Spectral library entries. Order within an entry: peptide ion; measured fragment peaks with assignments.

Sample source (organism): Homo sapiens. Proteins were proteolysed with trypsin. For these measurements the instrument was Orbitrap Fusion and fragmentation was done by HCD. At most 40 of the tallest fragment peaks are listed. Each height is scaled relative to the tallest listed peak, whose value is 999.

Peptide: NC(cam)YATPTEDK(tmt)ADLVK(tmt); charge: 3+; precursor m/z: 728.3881
132.077 : 227;
136.076 : 132 [Imm-Y];
149.537 : 60;
149.543 : 57;
149.550 : 140;
149.557 : 48;
149.563 : 39;
173.455 : 65;
230.170 : 205 [intact tag];
247.086 : 66 [a2];
248.181 : 61;
258.054 : 42 [b2-17];
275.081 : 345 [b2];
296.107 : 47;
347.135 : 84;
376.276 : 177 [y1];
438.144 : 196 [b3];
475.343 : 52 [y2];
509.182 : 68 [b4];
566.380 : 164 [y6^2+];
588.429 : 127 [y3];
623.894 : 58 [y7^2+];
688.415 : 43 [y8^2+];
695.423 : 50;
695.923 : 382;
703.459 : 56 [y4];
738.938 : 83 [y9^2+];
774.497 : 43 [y5];
786.963 : 48;
787.464 : 999 [y10^2+];
815.976 : 73;
837.988 : 307 [y11^2+];
864.506 : 59 [y12-18^2+];
873.506 : 299 [y12^2+];
946.537 : 40;
955.037 : 192 [y13^2+];
986.497 : 54;
1013.039 : 52;
1416.802 : 67;
1419.805 : 43
Reliability: secure

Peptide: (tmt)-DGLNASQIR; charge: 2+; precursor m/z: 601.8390
173.453 : 290;
173.463 : 375;
175.119 : 641 [y1];
230.170 : 842 [intact tag];
248.180 : 290;
271.176 : 210 [y2-17];
345.197 : 417 [b1];
376.275 : 999;
385.205 : 149;
463.278 : 208;
463.781 : 243;
489.361 : 397;
512.813 : 123;
513.316 : 132;
515.302 : 144 [b3];
546.379 : 146;
559.394 : 114;
569.337 : 134;
569.645 : 116;
569.836 : 137;
579.883 : 130;
580.385 : 234;
592.831 : 233 [precursor-18^2+];
593.328 : 365 [precursor-17^2+];
628.357 : 231;
629.345 : 426 [b4];
688.373 : 194 [y6];
700.382 : 303 [b5];
769.405 : 134 [b6-18];
777.470 : 141;
787.418 : 302 [b6];
822.482 : 129;
858.479 : 795 [y8];
897.462 : 186 [b7-18];
915.472 : 651 [b7];
973.502 : 249;
1028.552 : 180 [b8];
1044.539 : 479;
1045.541 : 878;
1047.550 : 846
Reliability: secure

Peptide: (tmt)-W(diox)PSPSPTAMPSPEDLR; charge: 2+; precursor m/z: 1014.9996
112.777 : 23;
173.150 : 59;
173.453 : 28;
173.463 : 36;
175.119 : 50 [y1];
175.156 : 45;
175.750 : 41;
175.862 : 24;
230.170 : 260 [intact tag];
273.212 : 378;
288.203 : 374 [y2];
403.229 : 25 [y3];
430.229 : 46;
447.237 : 43;
448.239 : 798 [b1];
604.330 : 31 [a3];
629.326 : 32 [y5];
632.324 : 101 [b3];
699.338 : 24 [y13^2+];
769.355 : 42;
791.385 : 31 [y15^2+];
813.410 : 143 [y7];
816.409 : 45 [b5];
933.467 : 27;
944.450 : 44 [y8];
1005.986 : 47 [precursor-18^2+];
1085.548 : 44 [b8];
1213.584 : 104 [y11];
1216.586 : 65 [b9];
1294.564 : 74;
1300.612 : 31 [y12];
1397.672 : 164 [y13];
1484.705 : 45 [y14];
1551.743 : 32;
1563.748 : 47 [y15-18];
1581.757 : 999 [y15];
1636.760 : 24;
1741.790 : 47 [b14];
1799.828 : 45;
1871.848 : 44
Reliability: probable

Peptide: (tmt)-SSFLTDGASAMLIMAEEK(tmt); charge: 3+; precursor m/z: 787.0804
104.052 : 39 [Imm-M];
120.081 : 63 [Imm-F];
136.076 : 287;
173.458 : 219;
230.170 : 99 [intact tag];
235.107 : 52;
279.097 : 97;
328.132 : 210;
350.134 : 171;
376.275 : 223 [y1];
433.296 : 81;
463.202 : 43;
469.245 : 136;
491.195 : 73;
504.764 : 126;
505.318 : 133 [y2];
530.350 : 999;
539.274 : 210;
548.280 : 45;
574.793 : 196;
583.799 : 47;
606.223 : 99;
634.361 : 186 [y3];
664.386 : 87 [b4];
705.397 : 258 [y4];
765.434 : 77 [b5];
819.310 : 195;
836.438 : 249 [y5];
880.459 : 76 [b6];
937.481 : 57 [b7];
949.521 : 114 [y6];
966.379 : 79;
1008.522 : 39 [b8];
1062.605 : 46 [y7];
1077.539 : 47 [b9-18];
1081.404 : 58;
1148.576 : 44 [b10-18];
1166.587 : 129 [b10];
1297.632 : 99 [b11];
1410.716 : 39 [b12]
Reliability: secure

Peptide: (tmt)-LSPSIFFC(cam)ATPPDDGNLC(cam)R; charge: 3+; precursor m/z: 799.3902
120.081 : 608 [Imm-F];
133.043 : 93 [Imm-C(cam)];
173.457 : 133;
230.170 : 108 [intact tag];
333.122 : 64 [internal-C(cam)AT];
364.166 : 101;
376.275 : 76;
404.233 : 49;
430.286 : 115 [b2];
437.765 : 74;
473.706 : 133 [y8^2+];
522.232 : 406 [y9^2+];
569.423 : 51;
596.361 : 77 [b4-18];
614.371 : 191 [b4];
619.298 : 300 [y5];
699.460 : 127 [a5];
701.404 : 71;
709.439 : 68 [b5-18];
727.456 : 818 [b5];
734.326 : 224 [y6];
846.530 : 62 [a6];
847.443 : 96;
849.354 : 141 [y7];
874.524 : 649 [b6];
887.504 : 82;
946.405 : 377 [y8];
993.599 : 48 [a7];
996.528 : 90;
1021.593 : 255 [b7];
1025.446 : 57 [y9-18];
1026.438 : 90 [y9-17];
1043.458 : 999 [y9];
1119.078 : 95;
1144.504 : 158 [y10];
1181.626 : 81 [b8];
1215.540 : 106 [y11];
1252.659 : 82 [b9];
1353.704 : 66 [b10];
1375.576 : 48 [y12]
Reliability: secure